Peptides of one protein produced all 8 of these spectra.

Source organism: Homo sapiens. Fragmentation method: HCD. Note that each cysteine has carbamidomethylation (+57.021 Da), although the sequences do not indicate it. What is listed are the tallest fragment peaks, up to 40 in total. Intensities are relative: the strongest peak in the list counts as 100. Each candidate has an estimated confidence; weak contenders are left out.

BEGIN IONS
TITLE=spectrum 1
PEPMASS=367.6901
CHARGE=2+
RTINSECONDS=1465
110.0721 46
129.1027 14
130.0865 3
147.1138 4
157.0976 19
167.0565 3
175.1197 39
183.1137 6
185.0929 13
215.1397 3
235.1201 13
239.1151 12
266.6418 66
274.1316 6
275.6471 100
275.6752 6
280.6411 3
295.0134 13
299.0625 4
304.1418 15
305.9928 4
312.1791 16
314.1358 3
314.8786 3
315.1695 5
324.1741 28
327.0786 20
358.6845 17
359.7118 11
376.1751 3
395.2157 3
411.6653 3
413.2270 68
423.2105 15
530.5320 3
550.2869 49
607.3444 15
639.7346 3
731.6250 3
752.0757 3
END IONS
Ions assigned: y1 +R 175.1197; y2 +H 312.1791; y3 +T 413.2270; y4 +H 550.2869; y4²⁺ 275.6471; y5²⁺ +P 324.1741; b2 +SP 185.0929; y3-H2O 395.2157; y4-H2O²⁺ 266.6418; y5-H2O²⁺ 315.1695; b3-H2O 304.1418; a2 157.0976; precursor-H2O²⁺ 358.6845; internal PH 235.1201; internal HT 239.1151; internal HTH 376.1751; imm(H) 110.0721
Peptide: SPHTHR - 98%

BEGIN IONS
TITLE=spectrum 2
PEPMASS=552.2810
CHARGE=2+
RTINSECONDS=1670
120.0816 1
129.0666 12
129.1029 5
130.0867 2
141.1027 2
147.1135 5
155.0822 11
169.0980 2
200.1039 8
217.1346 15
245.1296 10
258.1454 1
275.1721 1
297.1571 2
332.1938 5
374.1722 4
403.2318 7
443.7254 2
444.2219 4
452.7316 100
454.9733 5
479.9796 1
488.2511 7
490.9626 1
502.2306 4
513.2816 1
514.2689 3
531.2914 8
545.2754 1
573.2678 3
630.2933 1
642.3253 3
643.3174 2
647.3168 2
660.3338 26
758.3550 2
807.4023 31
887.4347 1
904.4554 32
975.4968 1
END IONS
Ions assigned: y1 +K 147.1135; y2 +Q 275.1721; y3 +G 332.1938; y4 +A 403.2318; y5 +Q 531.2914; y6 +E 660.3338; y7 +F 807.4023; y8 +P 904.4554; y8²⁺ 452.7316; y9 +A 975.4968; y9²⁺ 488.2511; b2 +AG 129.0666; b3 +A 200.1039; b4 +P 297.1571; b5 +F 444.2219; b6 +E 573.2678; y1-H2O 129.1029; y1-NH3 130.0867; y2-NH3 258.1454; y5-NH3 514.2689; y6-H2O 642.3253; y8-NH3 887.4347; y8-H2O²⁺ 443.7254; a6 545.2754; internal AP-CO 141.1027; internal AP 169.0980; internal PF-CO 217.1346; internal PF 245.1296; internal PFE 374.1722; internal PFEQ 502.2306; internal PFEQAG 630.2933; imm(F) 120.0816
Peptide: AGAPFEQAGQK - 99%

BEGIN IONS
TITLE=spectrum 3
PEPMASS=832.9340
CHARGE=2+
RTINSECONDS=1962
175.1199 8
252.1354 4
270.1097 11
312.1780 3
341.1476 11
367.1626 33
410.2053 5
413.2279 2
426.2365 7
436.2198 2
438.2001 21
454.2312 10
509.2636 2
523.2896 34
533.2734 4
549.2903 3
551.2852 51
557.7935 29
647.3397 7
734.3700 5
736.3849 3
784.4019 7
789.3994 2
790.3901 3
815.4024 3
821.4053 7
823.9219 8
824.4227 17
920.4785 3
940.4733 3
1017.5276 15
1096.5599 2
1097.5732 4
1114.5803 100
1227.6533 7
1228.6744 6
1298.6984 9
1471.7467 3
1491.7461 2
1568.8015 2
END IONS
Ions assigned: y1 +R 175.1199; y2 +H 312.1780; y3 +T 413.2279; y5 +PH 647.3397; y6 +S 734.3700; y7 +S 821.4053; y8 +V 920.4785; y9 +P 1017.5276; y9²⁺ 509.2636; y10 +P 1114.5803; y10²⁺ 557.7935; y11 +L 1227.6533; y12 +A 1298.6984; y15²⁺ +PGD 784.4019; b3 +PPG 252.1354; b4 +D 367.1626; b5 +A 438.2001; b6 +L 551.2852; y10-H2O 1096.5599; b6-H2O 533.2734; b12-H2O 1097.5732; a5 410.2053; a6 523.2896; precursor-H2O²⁺ 823.9219; precursor-NH3²⁺ 824.4227; internal PGD 270.1097; internal PGDA 341.1476; internal PGDAL 454.2312
Peptide: PPGDALPPVSSPHTHR - 99%

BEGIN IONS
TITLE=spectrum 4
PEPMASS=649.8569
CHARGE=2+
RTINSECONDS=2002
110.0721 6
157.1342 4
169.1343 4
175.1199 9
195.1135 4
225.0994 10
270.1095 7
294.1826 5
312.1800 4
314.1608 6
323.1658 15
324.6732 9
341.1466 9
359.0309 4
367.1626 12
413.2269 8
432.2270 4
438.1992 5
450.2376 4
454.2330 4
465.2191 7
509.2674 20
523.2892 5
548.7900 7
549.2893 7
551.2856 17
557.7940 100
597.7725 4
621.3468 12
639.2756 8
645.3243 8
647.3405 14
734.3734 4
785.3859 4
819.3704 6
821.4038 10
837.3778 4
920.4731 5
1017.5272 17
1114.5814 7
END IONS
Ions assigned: y1 +R 175.1199; y2 +H 312.1800; y3 +T 413.2269; y5 +PH 647.3405; y6 +S 734.3734; y7 +S 821.4038; y8 +V 920.4731; y9 +P 1017.5272; y9²⁺ 509.2674; y10 +P 1114.5814; y10²⁺ 557.7940; y10-H2O²⁺ 548.7900; a2 157.1342; internal PP 195.1135; internal PPV 294.1826; imm(H) 110.0721; y10-H2O²⁺ M+1 549.2893
Peptide: ALPPVSSPHTHR - 99%

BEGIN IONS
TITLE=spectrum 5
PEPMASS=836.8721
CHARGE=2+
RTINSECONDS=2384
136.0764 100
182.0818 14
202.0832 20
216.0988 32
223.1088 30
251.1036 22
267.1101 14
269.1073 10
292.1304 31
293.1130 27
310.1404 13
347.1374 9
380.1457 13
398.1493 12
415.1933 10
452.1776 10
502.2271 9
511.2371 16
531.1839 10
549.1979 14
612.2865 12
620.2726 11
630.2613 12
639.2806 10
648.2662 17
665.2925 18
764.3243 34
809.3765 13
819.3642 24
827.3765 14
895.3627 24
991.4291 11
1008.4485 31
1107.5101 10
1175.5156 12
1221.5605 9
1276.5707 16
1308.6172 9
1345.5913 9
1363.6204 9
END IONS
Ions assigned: y1 +Y 182.0818; y2 +Q 310.1404; y6 764.3243; y7 +M 895.3627; y8 +I 1008.4485; y9 +V 1107.5101; y10 +N 1221.5605; b2 +YS 251.1036; b4 +NS 452.1776; b6 +NV 665.2925; b10 1175.5156; b11 +T 1276.5707; y2-H2O 292.1304; y2-NH3 293.1130; y3-NH3 380.1457; y8-NH3 991.4291; b3-H2O 347.1374; b5-NH3 549.1979; b6-NH3 648.2662; b12-H2O 1345.5913; a2 223.1088; internal SN 202.0832; internal SQ 216.0988; internal HE 267.1101; internal MH 269.1073; internal MHE 398.1493; internal NSNV 415.1933; internal IMHE 511.2371; imm(Y) 136.0764
Peptide: YSNSNVIMHETSQY - 99%

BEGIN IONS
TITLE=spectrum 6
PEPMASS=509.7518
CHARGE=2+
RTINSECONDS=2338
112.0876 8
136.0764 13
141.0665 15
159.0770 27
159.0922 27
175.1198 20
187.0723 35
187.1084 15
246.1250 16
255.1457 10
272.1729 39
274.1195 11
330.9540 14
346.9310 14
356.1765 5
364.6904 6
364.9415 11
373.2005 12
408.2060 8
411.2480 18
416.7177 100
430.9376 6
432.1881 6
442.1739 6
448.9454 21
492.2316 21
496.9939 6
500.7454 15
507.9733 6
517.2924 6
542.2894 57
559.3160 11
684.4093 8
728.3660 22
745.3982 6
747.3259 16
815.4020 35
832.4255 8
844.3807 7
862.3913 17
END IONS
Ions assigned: y1 +R 175.1198; y2 +P 272.1729; y4 +MR 559.3160; y5 +W 745.3982; y5²⁺ 373.2005; y6 +S 832.4255; y6²⁺ 416.7177; b2 +GE 187.0723; b6 747.3259; b7 +P 844.3807; y2-NH3 255.1457; y3-NH3 411.2480; y4-NH3 542.2894; y5-NH3 728.3660; y5-NH3²⁺ 364.6904; y6-NH3 815.4020; y6-NH3²⁺ 408.2060; b4-H2O 442.1739; a2 159.0770; precursor-H2O²⁺ 500.7454; internal SW-CO 246.1250; internal SW 274.1195; imm(R-NH3) 112.0876; imm(W) 159.0922
Peptide: GESWMRPR - 99%

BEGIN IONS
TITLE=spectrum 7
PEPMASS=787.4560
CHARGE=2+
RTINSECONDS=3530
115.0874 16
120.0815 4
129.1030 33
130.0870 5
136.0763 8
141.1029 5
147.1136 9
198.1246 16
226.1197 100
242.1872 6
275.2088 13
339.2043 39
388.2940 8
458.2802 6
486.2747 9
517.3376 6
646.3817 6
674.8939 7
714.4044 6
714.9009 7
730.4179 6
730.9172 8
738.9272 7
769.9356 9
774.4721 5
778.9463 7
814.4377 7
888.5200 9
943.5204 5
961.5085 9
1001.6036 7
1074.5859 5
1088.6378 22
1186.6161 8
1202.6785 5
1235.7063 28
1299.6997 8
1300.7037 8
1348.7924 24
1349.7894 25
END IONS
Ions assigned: y1 +K 147.1136; y2 +K 275.2088; y3 +L 388.2940; y4 +E 517.3376; y5 +E 646.3817; y6 +K 774.4721; y7 +N 888.5200; y8 +L 1001.6036; y9 +S 1088.6378; y10 +F 1235.7063; y11 +L 1348.7924; y11²⁺ 674.8939; y12²⁺ +Q 738.9272; b2 +PQ 226.1197; b3 +L 339.2043; b4 +F 486.2747; b10 1186.6161; b11 +L 1299.6997; b12²⁺ +K 714.4044; y1-H2O 129.1030; y1-NH3 130.0870; y12-NH3²⁺ 730.4179; a2 198.1246; a4 458.2802; precursor-NH3²⁺ 778.9463; internal LK 242.1872; imm(F) 120.0815; b12²⁺ M+1 714.9009; y12-NH3²⁺ M+1 730.9172; b11 M+1 1300.7037; y11 M+1 1349.7894
Peptide: PQLFSLNKEELKK - 99%

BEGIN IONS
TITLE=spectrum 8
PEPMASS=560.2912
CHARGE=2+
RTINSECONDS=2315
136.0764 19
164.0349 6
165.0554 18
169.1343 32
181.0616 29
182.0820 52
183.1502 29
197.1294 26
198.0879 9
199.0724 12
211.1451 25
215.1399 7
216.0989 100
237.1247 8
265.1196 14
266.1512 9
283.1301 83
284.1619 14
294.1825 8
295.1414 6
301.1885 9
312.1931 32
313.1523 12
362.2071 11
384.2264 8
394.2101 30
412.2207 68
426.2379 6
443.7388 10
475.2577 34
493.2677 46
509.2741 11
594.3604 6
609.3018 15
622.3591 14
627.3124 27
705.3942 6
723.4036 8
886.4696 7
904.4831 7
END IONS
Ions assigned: y1 +Y 182.0820; y2 +T 283.1301; y4 +PL 493.2677; y8 904.4831; b2 +SQ 216.0989; b3 +P 313.1523; b4 +V 412.2207; b6 +SQ 627.3124; y2-H2O 265.1196; y4-H2O 475.2577; y8-H2O 886.4696; b2-H2O 198.0879; b2-NH3 199.0724; b3-H2O 295.1414; b4-H2O 394.2101; b6-H2O 609.3018; a4 384.2264; internal PV-CO 169.1343; internal PL-CO 183.1502; internal PV 197.1294; internal PL 211.1451; internal LT 215.1399; internal PVS-H2O 266.1512; internal PVS 284.1619; internal PLT-H2O 294.1825; internal PLT 312.1931; internal SQPL 426.2379; internal PVSQP 509.2741; internal PVSQPL 622.3591; imm(Y) 136.0764
Peptide: SQPVSQPLTY - 99%

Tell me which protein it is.
Epidermal growth factor receptor kinase substrate 8-like protein 2 (EPS8L2, Q9H6S3).

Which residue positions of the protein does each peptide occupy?
YSNSNVIMHETSQY (39-52), GESWMRPR (396-403), PPGDALPPVSSPHTHR (470-485), ALPPVSSPHTHR (474-485), SPHTHR (480-485), AGAPFEQAGQK (554-564), SQPVSQPLTY (617-626), PQLFSLNKEELKK (656-668).

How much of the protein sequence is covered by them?
Covered residues: 72/715 (10%).